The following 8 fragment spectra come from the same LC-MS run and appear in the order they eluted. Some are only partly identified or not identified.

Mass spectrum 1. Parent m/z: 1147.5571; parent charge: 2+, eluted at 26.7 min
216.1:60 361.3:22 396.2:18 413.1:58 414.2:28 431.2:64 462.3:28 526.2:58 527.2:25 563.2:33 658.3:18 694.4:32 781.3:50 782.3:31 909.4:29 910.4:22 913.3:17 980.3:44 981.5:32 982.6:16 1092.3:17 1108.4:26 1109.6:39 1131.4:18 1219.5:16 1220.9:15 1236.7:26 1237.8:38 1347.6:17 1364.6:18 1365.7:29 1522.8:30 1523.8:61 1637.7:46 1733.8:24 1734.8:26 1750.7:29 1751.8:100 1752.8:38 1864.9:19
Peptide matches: {"NTNTINNGTQQQAQSMTTTIK": "99%"}
Modifications: none | Elemental formula: C91H156N30O37S | Cleavages seen: 15 of 20 | From protein: Probable ATP-dependent RNA helicase DDX6 (DDX6, P26196)
Fragment annotation: 431.2 [b4], 216.1 [b2], 413.1 [b4-H2O], 526.2 [b5-H2O], 781.3 [y7], 980.3 [y9], 563.2 [y5], 694.4 [y6], 981.5 [y9 13C], 782.3 [y7 13C], 1522.8 [y14], 909.4 [y8], 1750.7 [y16], 462.3 [y4], 1734.8 [y16-NH3 13C], 1108.4 [y10], 1236.7 [y11], 1733.8 [y16-NH3], 361.3 [y3], 1364.6 [y12], 658.3 [b6], 913.3 [b9-NH3], 1347.6 [y12-NH3], 1219.5 [y11-NH3]

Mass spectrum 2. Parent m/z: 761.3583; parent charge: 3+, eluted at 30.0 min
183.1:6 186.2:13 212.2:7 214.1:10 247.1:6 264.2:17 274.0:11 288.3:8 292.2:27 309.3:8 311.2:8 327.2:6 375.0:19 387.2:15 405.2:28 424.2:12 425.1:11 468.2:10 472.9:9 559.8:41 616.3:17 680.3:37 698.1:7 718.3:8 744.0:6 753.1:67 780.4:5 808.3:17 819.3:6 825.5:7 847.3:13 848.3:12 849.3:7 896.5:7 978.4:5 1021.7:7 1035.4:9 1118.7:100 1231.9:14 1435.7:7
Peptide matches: {"HRDHAMVPLEEAAQEYQ[+0.9840]EK": "65%"}
Fragment annotation: 680.3 [y5-NH3], 405.2 [y3], 375.0 [b6++], 808.3 [y6-NH3], 387.2 [y3-H2O], 847.3 [b7], 424.2 [b7++], 274.0 [b4++], 472.9 [b8++], 309.3 [b5++], 718.3 [y12++], 825.5 [y6], 896.5 [y7], 1435.7 [y12], 819.3 [a7]

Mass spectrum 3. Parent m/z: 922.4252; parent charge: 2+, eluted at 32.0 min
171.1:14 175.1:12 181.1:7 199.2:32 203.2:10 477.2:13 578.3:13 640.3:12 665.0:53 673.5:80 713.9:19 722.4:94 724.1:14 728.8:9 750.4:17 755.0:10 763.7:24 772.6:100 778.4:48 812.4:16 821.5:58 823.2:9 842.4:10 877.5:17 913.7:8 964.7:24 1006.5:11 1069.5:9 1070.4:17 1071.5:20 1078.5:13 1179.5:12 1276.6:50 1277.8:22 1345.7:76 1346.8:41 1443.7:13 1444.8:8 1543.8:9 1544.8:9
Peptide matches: {"TTPTPS[+79.9663]TNSVLSTSTNR": "90%"}
Modifications: phosphorylation on S6 | Elemental formula: C71H123N22O33P | Cleavages seen: 8 of 16 | From protein: Serine/threonine-protein kinase MARK2 (MARK2, Q7KZI7)
Fragment annotation: 772.6 [y15-H3PO4++ or y14++], 722.4 [y13++], 673.5 [y13-H3PO4++], 1345.7 [y13-H3PO4], 821.5 [y15++], 665.0 [b6 or y6], 778.4 [y7], 1346.8 [y13-H3PO4 13C], 964.7 [y9], 877.5 [y8], 812.4 [y15-H2O++], 724.1 [y14-H3PO4++], 1443.7 [y13], 477.2 [y4], 1078.5 [y10], 578.3 [y5], 1179.5 [y11 or b11], 175.1 [y1 or a2], 203.2 [b2], 823.2 [y16-H3PO4++], 1543.8 [y15-H3PO4], 913.7 [p-H2O++], 1444.8 [y13 13C]

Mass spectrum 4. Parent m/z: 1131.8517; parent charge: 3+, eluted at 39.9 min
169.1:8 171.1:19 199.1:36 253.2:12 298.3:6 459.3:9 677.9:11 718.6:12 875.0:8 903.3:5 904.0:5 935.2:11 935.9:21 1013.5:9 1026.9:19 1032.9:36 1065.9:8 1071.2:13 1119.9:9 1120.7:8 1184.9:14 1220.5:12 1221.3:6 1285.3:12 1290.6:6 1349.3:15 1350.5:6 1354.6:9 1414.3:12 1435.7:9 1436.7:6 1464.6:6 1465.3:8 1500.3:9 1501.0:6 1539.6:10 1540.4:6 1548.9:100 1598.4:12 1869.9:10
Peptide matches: {"VVVPATEEEAEVDEFPTDGEMSAQ[+0.9840]EEDRRK": "75%"}
Fragment annotation: 1548.9 [y27++], 1032.9 [y8], 199.1 [b2], 171.1 [a2], 1184.9 [y20++], 1071.2 [y18++], 1285.3 [y22++], 1220.5 [y21++], 1414.3 [y24++], 1598.4 [y28++], 459.3 [y3], 1119.9 [y9], 1013.5 [y17++], 1500.3 [y26++], 1065.9 [y28+++], 1464.6 [y25++], 298.3 [b3]

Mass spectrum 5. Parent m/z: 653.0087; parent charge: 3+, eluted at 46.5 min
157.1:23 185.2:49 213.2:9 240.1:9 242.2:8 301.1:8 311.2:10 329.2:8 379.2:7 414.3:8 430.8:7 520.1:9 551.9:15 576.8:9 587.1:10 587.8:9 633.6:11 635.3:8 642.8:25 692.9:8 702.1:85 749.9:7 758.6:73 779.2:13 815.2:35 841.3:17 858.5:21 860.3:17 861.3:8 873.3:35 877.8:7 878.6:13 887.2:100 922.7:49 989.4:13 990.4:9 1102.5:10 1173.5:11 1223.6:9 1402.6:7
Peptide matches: {"LAGSLLTQALESH[+57.0215]AEGFR": "60%", "LAGSLLTQALESHAE[+57.0215]GFR": "10%"}
The site of the modification is ambiguous.
Fragment annotation (best match): 887.2 [y16++], 702.1 [y12++], 758.6 [y13++], 185.2 [b2], 922.7 [y17++], 815.2 [y14++], 157.1 [a2], 858.5 [y15++], 860.3 [y7], 551.9 [y9++], 989.4 [y8], 1173.5 [y10], 311.2 [b4-H2O], 587.1 [y10++], 1102.5 [y9], 990.4 [y8 13C], 414.3 [a5], 242.2 [b3], 861.3 [y7 13C], 692.9 [y12-H2O++], 329.2 [b4], 301.1 [a4], 379.2 [y3], 430.8 [y7++], 877.8 [y16-H2O++], 1402.6 [y12]

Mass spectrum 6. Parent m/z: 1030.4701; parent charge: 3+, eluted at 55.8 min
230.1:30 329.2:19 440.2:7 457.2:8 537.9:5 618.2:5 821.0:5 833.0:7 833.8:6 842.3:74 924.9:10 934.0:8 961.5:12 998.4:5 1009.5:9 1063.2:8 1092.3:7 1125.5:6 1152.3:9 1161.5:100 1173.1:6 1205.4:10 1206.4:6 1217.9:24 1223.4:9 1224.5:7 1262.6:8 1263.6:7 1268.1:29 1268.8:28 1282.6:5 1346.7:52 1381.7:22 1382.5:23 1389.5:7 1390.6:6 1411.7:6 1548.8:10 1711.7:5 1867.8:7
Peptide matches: {"HS[+79.9663]SGEQDTSTLPSPPLLTTVEDVNQDNK": "45%", "HSS[+79.9663]GEQDTSTLPSPPLLTTVEDVNQDNK": "35%"}
The site of the modification is ambiguous.
Fragment annotation (best match): 1161.5 [y10], 842.3 [y15++], 961.5 [y8], 1205.4 [b11-H2O], 924.9 [y17-H2O++], 1009.5 [b9], 1223.4 [b11], 1262.6 [y11], 934.0 [y17++], 1263.6 [y11 13C], 1092.3 [b10-H2O], 1224.5 [b11 13C], 833.0 [y15-H2O++], 1389.5 [b13-H2O], 1125.5 [b11-H3PO4], 618.2 [y5], 821.0 [b7]

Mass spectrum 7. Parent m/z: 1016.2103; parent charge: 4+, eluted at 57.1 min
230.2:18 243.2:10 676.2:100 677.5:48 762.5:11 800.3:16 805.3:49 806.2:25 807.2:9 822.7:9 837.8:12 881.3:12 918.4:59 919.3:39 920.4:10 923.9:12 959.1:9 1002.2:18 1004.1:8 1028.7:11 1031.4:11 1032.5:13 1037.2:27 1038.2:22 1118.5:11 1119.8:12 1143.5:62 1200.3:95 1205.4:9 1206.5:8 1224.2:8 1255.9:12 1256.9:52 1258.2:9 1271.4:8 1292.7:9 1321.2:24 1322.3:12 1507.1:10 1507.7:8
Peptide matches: {"TQQFFDEAELHHQQM[+15.9949]ADPDLLEESSSLLEPSEMGR via the M+1 peak": "85%"}
Modifications: oxidation on M15 | Elemental formula: C172H262N46O64S2 | Cleavages seen: 12 of 34 | From protein: Isoform 3 of V-type proton ATPase 116 kDa subunit a 1 (ATP6V0A1, Q93050-3)
Fragment annotation: 676.2 [y6], 918.4 [y8], 805.3 [y7], 919.3 [y8 13C], 1037.2 [b17++], 806.2 [y7 13C], 230.2 [b2], 800.3 [b20+++], 837.8 [b21+++], 1255.9 [b21++], 923.9 [b23+++], 762.5 [b19+++], 1118.5 [y10], 1031.4 [y9], 1507.1 [b26-NH3++ or b26-H2O++], 1292.7 [y12], 1205.4 [y11], 1206.5 [y11 13C]

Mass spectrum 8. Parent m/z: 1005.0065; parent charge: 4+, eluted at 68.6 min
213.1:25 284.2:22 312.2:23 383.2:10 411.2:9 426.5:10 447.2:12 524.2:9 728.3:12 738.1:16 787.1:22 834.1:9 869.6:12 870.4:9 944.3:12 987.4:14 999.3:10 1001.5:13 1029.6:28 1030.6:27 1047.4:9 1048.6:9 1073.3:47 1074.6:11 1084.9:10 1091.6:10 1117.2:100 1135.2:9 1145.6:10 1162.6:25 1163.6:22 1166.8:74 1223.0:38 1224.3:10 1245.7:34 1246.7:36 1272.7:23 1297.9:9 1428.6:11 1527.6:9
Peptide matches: {"TVVM[+15.9949]PIASEFAPDVVLVSSGFDAVEGHPTPLGGYN[+0.9840]LSAR": "85%"}
Modifications: oxidation on M4 and deamidation on N35 | Elemental formula: C180H278N44O58S | Cleavages seen: 11 of 38 | From protein: Histone deacetylase 4 (HDAC4, P56524)
Fragment annotation: 1117.2 [y22++], 1166.8 [y23++], 1073.3 [y21++ or b21-H2O++], 1223.0 [y24++], 1246.7 [y12], 1162.6 [b11], 1272.7 [y25++], 1163.6 [b11 13C], 1001.5 [y19++], 728.3 [b7], 447.2 [b4], 944.3 [b9], 1428.6 [y28++], 1091.6 [b10]

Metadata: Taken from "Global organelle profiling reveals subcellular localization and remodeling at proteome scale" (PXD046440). Organisms in this study: Homo sapiens and Human coronavirus OC43. Conditions of this sample: strain: HEK293; material: cells. Enzyme used for proteolysis: trypsin. Fragmentation was carried out by HCD, with Orbitrap Fusion Lumos as the instrument. Fragment masses are of low resolution, good to about 0.5 m/z.